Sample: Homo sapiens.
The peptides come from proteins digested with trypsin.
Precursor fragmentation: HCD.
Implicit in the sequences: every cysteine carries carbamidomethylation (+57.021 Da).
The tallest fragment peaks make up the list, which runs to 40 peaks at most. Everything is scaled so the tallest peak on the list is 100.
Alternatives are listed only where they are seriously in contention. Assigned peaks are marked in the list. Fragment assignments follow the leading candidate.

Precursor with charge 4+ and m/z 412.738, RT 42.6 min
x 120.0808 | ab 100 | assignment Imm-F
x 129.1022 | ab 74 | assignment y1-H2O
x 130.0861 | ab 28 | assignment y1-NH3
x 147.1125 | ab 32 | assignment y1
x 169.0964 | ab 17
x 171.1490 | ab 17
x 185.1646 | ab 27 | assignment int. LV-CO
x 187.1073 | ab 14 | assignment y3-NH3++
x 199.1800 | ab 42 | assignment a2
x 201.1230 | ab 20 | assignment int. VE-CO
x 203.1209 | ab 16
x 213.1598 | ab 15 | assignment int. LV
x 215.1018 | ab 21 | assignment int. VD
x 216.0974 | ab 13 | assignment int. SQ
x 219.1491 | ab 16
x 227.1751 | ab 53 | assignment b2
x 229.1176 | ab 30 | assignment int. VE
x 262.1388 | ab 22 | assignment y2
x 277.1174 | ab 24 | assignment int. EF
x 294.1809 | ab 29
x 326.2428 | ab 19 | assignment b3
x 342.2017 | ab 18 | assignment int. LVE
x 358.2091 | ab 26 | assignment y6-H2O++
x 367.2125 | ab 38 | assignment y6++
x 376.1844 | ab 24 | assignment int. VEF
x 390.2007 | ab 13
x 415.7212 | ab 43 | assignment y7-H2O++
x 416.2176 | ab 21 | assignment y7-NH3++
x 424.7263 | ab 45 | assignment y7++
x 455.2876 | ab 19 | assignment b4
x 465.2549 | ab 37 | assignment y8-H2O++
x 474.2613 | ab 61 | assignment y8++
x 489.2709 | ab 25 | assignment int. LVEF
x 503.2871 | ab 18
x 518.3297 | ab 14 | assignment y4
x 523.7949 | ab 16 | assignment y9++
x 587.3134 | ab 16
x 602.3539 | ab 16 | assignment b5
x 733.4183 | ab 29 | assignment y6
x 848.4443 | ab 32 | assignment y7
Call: ILVEFVVDSQKKDK
Reliability: 0.99
Calculated mass: 1646.9243 Da
Source protein: Outer kinetochore KNL1 complex subunit ZWINT (ZWINT, O95229)
Measured neutral mass: 1646.923 Da
Order not shown by the fragments: S9-Q10